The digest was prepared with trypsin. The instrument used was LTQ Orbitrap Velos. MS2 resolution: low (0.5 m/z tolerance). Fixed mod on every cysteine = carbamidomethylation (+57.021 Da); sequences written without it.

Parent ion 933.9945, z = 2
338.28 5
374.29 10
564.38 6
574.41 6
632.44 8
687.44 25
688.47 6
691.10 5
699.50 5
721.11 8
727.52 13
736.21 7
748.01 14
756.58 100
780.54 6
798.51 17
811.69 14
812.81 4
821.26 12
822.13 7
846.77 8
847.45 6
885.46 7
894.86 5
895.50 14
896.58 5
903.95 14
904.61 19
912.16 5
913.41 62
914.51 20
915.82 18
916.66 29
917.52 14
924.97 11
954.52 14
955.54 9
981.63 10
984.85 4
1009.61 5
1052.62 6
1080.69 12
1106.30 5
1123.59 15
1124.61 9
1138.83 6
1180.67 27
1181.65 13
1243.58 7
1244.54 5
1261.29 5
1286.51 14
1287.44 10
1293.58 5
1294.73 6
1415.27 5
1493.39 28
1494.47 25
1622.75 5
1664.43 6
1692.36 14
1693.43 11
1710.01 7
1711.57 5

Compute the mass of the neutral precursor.
It is 1865.974 Da, since (m/z − 1.00728) × 2 gives that value.

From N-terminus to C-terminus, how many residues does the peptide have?
Length: 16 residues.

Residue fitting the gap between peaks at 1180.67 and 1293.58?
That is a gap of 112.91, so it matches leucine or isoleucine (L/I) (residue mass 113.08).

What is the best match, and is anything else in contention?
LLEAHYARPEIAEQAR
Match confidence: 99%
Could also be: none

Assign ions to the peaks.
b3-H2O (338.28), y3 (374.29), b5 (564.38), y5 (574.41), y6 (687.44), y6 isotope (688.47), a6 (699.50), y12^2 (721.11), b6 (727.52), y13^2 (756.58), b7-H2O (780.54), b7 (798.51), b14^2 (811.69), y14^2 (821.26), y8-H2O (895.50), y8 (913.41), y8 isotope (914.51), parent-H2O^2 (924.97), b8 (954.52), b8 isotope (955.54), y9-NH3 (1052.62), y10-NH3 (1123.59), y10-NH3 isotope (1124.61), b10 (1180.67), b10 isotope (1181.65), b11 (1293.58), y14-H2O (1622.75)

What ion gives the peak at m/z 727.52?
The signal at m/z 727.52 corresponds to b6, namely the first 6 residues (LLEAHY), charge 1+.

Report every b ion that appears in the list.
b5, b6, b7, b8, b10, b11 and b14.

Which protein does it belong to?
Retinol-binding protein 3 (Rbp3, G3V8Q4), residues 644 to 659.